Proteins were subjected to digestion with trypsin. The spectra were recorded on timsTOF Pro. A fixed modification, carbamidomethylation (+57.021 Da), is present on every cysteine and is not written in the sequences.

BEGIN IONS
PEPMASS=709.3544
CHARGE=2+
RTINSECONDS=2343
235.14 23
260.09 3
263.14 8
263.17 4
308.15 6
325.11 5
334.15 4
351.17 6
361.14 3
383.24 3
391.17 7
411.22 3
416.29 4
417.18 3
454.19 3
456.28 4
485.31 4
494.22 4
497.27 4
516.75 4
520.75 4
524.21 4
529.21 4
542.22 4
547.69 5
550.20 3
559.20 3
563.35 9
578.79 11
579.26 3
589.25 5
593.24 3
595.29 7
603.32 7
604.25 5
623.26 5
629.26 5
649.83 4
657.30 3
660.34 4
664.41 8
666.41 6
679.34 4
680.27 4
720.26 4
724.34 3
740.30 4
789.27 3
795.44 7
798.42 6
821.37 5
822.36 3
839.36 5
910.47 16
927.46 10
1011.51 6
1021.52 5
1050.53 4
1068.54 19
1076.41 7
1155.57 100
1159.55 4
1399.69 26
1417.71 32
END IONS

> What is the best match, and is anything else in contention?
YVSGTN[+0.9840]MTFVGLK (99%)

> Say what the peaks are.
y4 = 416.29 | y5 +F = 563.35 | y6 +T = 664.41 | y7 +M = 795.44 | y8 +N[+0.9840] = 910.47 | y9 +T = 1011.51 | y10 +G = 1068.54 | y11 +S = 1155.57 | b2 +YV = 263.14 | b6 = 623.26 | y10-H2O = 1050.53 | a2 = 235.14 | p = 1417.71